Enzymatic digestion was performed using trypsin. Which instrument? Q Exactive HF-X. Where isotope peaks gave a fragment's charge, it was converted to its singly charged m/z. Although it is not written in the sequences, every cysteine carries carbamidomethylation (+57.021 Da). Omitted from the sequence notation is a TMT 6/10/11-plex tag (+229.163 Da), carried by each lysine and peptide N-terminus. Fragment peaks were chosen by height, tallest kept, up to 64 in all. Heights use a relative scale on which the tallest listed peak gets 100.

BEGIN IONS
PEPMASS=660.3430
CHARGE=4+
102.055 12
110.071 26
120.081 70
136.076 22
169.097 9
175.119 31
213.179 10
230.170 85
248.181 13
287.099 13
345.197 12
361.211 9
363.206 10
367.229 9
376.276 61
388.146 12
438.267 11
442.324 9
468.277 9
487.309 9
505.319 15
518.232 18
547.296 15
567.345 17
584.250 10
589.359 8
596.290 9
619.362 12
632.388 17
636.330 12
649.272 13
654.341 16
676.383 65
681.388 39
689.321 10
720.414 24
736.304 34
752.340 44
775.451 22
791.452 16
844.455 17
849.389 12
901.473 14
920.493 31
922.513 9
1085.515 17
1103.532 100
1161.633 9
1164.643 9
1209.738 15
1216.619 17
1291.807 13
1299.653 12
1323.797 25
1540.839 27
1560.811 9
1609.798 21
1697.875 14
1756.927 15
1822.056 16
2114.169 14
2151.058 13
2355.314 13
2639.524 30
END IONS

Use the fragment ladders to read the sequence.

Precursor: m/z 660.3430; charge: 4+; neutral mass: 2637.343 Da.

y ions read from the C-terminal end; the starting point is water plus a proton (19.018):
y1 376.276: +357.258 = K(+229.16)
y2 505.319: +129.043 = E
y3 619.362: +114.043 = N
y4 676.383: +57.021 = G
y5 775.451: +99.068 = V
y6 922.513: +147.062 = F
End of the y ladder to MH+: 1715.84 = a gap, not read here

The b-ion series, read from the N-terminus, with a start of 1.007 (one proton):
b1 367.229: +366.222 = H with the terminal +229.16
b2 468.277: +101.048 = T
b3 567.345: +99.068 = V
b4 681.388: +114.043 = N
b5 844.455: +163.067 = Y
b6 901.473: +57.018 = G
b8 1103.532: +202.059 = a gap consistent with A + M, or D + S
b9 1216.619: +113.087 = L/I

Given the precursor mass, the b ion at 1216.619 and the y ion at 922.513 break bonds that are 500.23 apart: a gap, not read here

From these steps alone: HTVNYG<202.059>L<500.23>FVGNEK. Each L may be isoleucine.

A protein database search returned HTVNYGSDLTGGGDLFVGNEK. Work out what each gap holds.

- SD: calculated 202.059, observed 202.059
- TGGGDL: calculated 500.223, observed 500.23
The peptide's calculated mass is 2637.344 Da.

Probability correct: 0.99
Peak identities:
376.276 y(1)
505.319 y(2)
619.362 y(3)
676.383 y(4)
775.451 y(5)
922.513 y(6)
367.229 b(1)
468.277 b(2)
567.345 b(3)
681.388 b(4)
844.455 b(5)
901.473 b(6)
1103.532 b(8)
1216.619 b(9)
487.309 y(2)-H2O
1085.515 b(8)-H2O
1299.653 b(10)-H2O
287.099 internal GGGD
102.055 imm(E)
110.071 imm(H)
120.081 imm(F)
136.076 imm(Y)
230.170 tag ion